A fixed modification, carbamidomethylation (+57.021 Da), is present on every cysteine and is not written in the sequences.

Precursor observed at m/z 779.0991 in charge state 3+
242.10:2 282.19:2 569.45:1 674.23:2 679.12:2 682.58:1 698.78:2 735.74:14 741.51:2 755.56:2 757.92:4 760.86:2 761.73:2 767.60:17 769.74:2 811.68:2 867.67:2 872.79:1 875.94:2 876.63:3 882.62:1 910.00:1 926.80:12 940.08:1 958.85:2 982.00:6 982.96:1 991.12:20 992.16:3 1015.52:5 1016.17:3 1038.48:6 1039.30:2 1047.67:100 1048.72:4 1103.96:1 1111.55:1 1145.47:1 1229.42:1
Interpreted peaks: 242.10 -> b2; 735.74 -> y18-H2O³⁺ or y18-NH3³⁺; 741.51 -> y18³⁺; 926.80 -> y15²⁺; 982.00 -> y16-H2O²⁺; 991.12 -> y16²⁺; 1038.48 -> y17-H2O²⁺; 1047.67 -> y17²⁺
Top candidate: LQLETEIEALKE[+14.0157]ELLFM[+15.9949]KK - very low; LQLETEIEALKEE[+14.0157]LLFM[+15.9949]KK - very low; LQLETEIE[+14.0157]ALKEELLFM[+15.9949]KK - very low

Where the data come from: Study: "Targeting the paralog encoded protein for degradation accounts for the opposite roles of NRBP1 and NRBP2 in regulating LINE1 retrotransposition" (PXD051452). Organism: Homo sapiens. The sample: strain: MCF-7; material: cells; extract: immunoprecipitate, in-gel trypsin digest. Protease for the digest: trypsin. Low-resolution MS/MS; allow 0.5 m/z on fragment masses.